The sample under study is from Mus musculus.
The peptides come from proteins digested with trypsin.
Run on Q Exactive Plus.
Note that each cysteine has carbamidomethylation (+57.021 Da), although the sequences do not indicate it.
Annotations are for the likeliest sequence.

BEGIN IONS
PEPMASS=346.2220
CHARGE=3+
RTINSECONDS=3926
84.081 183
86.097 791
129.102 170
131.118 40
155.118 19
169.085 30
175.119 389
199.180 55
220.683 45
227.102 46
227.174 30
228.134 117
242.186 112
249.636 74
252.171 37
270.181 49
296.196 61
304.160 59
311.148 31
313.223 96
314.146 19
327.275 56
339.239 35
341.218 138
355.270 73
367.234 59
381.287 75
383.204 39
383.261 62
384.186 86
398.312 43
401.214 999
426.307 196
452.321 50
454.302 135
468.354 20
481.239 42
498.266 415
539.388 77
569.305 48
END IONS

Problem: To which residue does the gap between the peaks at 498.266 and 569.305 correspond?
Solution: The two peaks differ by 71.039; this matches alanine (A), residue mass 71.037.

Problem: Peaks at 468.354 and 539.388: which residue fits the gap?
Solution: The two peaks differ by 71.034; this matches alanine (A), residue mass 71.037.

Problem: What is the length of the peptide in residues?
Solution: 9 amino acid residues.

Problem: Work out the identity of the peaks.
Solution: 84.081 (imm K-NH3), 86.097 (imm L/I), 175.119 (y1), 199.180 (internal II-CO), 227.102 (internal PE), 227.174 (internal II), 228.134 (y6+++), 242.186 (b2), 249.636 (y4++), 304.160 (y2), 327.275 (a3), 355.270 (b3), 383.204 (y3-H2O), 384.186 (y3-NH3), 401.214 (y3), 426.307 (internal KIIA), 468.354 (b4), 481.239 (y4-NH3), 498.266 (y4), 539.388 (b5), 569.305 (y5)

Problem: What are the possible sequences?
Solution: IKIIAPPER, near certain